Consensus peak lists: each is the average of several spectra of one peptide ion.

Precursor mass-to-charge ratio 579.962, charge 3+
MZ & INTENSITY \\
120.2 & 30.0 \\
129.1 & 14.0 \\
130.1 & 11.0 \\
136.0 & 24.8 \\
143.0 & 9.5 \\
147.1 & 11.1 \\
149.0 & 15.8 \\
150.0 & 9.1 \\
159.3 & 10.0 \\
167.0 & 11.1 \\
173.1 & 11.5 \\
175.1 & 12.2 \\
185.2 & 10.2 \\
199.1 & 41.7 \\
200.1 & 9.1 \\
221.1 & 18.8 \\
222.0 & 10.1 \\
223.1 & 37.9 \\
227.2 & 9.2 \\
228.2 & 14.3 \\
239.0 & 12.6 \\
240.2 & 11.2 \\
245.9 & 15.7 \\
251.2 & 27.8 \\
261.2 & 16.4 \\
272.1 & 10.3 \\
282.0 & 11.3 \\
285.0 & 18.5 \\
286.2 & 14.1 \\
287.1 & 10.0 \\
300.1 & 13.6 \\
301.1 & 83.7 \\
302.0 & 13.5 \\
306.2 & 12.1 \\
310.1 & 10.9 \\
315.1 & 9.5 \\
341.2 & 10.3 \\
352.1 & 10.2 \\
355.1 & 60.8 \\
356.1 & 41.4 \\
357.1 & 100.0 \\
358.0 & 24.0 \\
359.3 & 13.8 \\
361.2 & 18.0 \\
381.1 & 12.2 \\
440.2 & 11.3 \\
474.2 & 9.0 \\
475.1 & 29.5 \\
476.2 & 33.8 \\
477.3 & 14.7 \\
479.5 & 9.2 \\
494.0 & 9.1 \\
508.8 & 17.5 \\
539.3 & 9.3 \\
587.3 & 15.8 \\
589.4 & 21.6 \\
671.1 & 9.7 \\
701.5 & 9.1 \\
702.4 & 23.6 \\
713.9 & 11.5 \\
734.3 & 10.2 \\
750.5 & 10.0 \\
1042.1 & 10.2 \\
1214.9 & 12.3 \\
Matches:
- SYTPEMVEVLIDSVR: firm
Modified residues: none; Calculated mass: 1736.8655 Da; Cleavages seen: 7 of 14
Identified fragments: Y immonium 136.0 | y1 175.1 | a2 223.1 | b2 251.2 | b3 or y6^2+ 352.1 | b6^2+ 355.1 | y3 361.2 | y4 476.2 | y4 13C 477.3 | y5 589.4 | y6 702.4

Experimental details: The sample under study is from Zea mays. Ion dissociation was performed by HCD. Fragment tolerance: 0.5 m/z.